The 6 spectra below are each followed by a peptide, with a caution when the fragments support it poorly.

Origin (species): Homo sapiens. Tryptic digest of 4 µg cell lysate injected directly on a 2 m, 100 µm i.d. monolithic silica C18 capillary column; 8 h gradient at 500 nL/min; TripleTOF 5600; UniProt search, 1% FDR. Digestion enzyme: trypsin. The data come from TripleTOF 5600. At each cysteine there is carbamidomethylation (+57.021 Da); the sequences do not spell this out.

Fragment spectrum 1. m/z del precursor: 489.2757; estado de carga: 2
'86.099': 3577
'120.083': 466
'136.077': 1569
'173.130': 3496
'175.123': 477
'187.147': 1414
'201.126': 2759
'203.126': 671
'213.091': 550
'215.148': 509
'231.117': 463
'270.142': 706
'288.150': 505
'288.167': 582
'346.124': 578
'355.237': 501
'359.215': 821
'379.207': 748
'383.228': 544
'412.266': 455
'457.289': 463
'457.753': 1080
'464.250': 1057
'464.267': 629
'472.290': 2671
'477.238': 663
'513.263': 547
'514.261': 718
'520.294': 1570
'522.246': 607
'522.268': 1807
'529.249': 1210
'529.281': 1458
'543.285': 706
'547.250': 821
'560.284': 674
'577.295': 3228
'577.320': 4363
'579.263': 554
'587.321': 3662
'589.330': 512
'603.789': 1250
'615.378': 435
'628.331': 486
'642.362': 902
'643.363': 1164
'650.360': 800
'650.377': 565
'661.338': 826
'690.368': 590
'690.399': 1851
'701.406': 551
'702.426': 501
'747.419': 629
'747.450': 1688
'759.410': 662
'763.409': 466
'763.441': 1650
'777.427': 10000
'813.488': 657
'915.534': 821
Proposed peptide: SLSLGPTFR, 0.75; alternatively another sequence or form, 0.25
Identified fragments:
ion	m/z
imm. L/I	86.10
imm. F	120.08
a2	173.13
y1	175.12
b2	201.13
b3-H2O	270.14
b3	288.15
b4-H2O	383.23
y4	520.29
y5-NH3	560.28
y5	577.32
y6	690.40
y7-H2O	759.41
y7	777.43

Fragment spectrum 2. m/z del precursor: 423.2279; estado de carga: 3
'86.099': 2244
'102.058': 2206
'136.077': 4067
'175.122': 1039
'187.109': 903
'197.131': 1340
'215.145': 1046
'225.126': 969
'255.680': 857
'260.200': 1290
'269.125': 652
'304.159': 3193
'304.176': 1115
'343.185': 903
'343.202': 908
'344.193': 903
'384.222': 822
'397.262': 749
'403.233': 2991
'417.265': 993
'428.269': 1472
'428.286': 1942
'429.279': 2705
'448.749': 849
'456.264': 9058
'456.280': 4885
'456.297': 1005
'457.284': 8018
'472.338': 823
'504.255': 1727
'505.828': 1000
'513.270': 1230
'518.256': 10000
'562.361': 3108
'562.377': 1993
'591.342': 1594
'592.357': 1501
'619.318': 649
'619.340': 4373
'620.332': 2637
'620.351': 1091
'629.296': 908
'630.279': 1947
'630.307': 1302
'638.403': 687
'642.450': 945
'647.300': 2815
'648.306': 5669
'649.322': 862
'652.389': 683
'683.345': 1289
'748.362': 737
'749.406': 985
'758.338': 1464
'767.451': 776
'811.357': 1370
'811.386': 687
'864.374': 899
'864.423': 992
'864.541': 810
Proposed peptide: ELEEELQHLK, 0.80; alternatively another sequence or form, 0.20
Identified fragments:
ion	m/z
imm. L/I	86.10
a1	102.06
a2	215.15
b2-H2O	225.13
y2	260.20
y6++	384.22
y3	397.26
y7++	448.75
y8++	513.27
y5	638.40
y6	767.45

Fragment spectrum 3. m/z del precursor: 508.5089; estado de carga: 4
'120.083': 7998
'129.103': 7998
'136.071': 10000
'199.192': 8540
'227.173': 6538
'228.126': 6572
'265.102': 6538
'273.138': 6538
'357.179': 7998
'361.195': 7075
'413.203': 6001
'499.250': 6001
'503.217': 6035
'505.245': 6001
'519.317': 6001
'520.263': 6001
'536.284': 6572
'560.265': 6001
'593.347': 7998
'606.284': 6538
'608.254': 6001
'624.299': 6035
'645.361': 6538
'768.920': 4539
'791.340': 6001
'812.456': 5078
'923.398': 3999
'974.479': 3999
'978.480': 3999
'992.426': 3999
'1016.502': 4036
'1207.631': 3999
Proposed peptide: no reliable match

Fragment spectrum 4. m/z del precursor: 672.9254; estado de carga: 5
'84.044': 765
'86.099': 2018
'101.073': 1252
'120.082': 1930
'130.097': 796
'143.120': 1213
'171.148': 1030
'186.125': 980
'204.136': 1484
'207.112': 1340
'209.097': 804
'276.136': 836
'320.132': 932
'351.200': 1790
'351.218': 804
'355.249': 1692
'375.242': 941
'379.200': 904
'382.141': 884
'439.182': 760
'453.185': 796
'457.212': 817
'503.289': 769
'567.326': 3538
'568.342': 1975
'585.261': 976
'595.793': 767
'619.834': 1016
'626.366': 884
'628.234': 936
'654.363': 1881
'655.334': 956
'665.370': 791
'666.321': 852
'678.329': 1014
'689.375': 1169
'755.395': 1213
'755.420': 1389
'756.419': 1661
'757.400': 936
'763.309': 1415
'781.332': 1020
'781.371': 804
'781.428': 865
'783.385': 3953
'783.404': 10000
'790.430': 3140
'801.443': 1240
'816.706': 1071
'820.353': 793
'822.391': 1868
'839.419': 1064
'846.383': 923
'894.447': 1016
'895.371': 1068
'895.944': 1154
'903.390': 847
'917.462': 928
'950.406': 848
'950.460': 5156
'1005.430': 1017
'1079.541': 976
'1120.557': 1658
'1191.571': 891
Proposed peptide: no peptide assigned

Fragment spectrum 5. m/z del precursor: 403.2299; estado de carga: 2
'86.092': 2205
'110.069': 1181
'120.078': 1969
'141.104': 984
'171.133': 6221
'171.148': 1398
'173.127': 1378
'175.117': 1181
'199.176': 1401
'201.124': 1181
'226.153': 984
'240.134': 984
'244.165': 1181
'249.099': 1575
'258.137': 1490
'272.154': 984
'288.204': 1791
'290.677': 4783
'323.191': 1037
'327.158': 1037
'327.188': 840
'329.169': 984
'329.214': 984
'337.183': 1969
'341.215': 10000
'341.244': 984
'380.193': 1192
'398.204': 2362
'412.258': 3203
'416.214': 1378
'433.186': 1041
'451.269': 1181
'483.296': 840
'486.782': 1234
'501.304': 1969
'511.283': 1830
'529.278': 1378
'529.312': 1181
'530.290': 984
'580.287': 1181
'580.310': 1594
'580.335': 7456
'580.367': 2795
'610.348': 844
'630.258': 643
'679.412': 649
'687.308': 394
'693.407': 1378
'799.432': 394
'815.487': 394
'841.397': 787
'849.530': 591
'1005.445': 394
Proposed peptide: not identified

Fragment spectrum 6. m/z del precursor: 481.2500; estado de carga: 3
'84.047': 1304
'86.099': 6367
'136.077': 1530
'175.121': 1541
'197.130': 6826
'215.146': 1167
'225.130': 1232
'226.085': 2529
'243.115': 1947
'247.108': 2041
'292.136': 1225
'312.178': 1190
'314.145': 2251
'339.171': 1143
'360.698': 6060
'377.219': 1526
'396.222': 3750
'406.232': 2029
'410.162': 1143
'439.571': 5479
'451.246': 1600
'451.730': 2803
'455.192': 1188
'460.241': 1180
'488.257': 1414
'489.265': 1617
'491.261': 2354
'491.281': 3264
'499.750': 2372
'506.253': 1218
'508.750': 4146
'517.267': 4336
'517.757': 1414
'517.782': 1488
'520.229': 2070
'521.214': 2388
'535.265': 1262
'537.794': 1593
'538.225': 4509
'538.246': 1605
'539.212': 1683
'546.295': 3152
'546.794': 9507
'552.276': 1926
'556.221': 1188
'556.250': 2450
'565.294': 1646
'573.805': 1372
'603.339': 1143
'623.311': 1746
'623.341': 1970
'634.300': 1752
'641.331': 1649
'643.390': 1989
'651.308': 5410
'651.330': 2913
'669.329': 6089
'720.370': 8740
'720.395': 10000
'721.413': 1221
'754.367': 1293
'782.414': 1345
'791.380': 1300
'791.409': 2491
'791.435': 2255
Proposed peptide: TPNIDQLAEEGVR, 0.60; alternatively another sequence or form, 0.40
Identified fragments:
ion	m/z
imm. E-H2O	84.05
imm. L/I	86.10
y1	175.12
y8++	451.25
y9-H2O++	499.75
a6	641.33
b6	669.33
b7	782.41